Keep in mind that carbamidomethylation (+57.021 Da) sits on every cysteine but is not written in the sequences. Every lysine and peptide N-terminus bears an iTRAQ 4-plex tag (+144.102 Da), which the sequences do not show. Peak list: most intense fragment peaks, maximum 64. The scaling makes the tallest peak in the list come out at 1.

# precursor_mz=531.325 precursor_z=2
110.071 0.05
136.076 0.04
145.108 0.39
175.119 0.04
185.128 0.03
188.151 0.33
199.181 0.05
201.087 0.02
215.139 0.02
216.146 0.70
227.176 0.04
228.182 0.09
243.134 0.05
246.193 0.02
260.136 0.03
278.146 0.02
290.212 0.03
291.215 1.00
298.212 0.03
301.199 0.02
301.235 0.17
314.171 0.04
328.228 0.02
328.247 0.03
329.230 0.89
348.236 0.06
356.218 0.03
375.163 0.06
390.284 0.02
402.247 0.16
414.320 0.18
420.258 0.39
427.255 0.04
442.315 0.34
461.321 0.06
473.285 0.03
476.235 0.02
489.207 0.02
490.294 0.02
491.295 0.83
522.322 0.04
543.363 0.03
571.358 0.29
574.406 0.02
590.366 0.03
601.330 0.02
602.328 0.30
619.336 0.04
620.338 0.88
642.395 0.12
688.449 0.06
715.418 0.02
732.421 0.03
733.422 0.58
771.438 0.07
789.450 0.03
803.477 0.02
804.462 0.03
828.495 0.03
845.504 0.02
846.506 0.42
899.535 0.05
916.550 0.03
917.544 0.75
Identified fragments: 291.215 is y1 +K; 420.258 is y2 +E; 491.295 is y3 +A; 620.338 is y4 +E; 733.422 is y5 +I; 846.506 is y6 +L; 216.146 is b1 +A; 329.230 is b2 +L; 442.315 is b3 +I; 571.358 is b4 +E; 642.395 is b5 +A; 771.438 is b6 +E; 402.247 is y2-H2O; 473.285 is y3-H2O; 602.328 is y4-H2O; 715.418 is y5-H2O; 828.495 is y6-H2O; 188.151 is a1; 301.235 is a2; 414.320 is a3; 543.363 is a4; 522.322 is parent-H2O++; 199.181 is LI-CO internal; 201.087 is EA internal; 215.139 is IE-CO internal; 227.176 is LI internal; 243.134 is IE internal; 314.171 is IEA internal; 356.218 is LIE internal; 427.255 is LIEA internal; 145.108 is intact tag
Top candidate: ALIEAEK [uncertain, 50%]; else ALLEAEK [uncertain, 50%]
I/L variants: identical fragment masses.
Measured neutral mass: 1060.635 Da

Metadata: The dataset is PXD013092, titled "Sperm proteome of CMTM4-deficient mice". Species: Mus musculus. Experimental condition: material: sperm; itraq mix: Cmtm4 knockout and wild type. The enzyme used for digestion was trypsin. Data were collected on Q Exactive.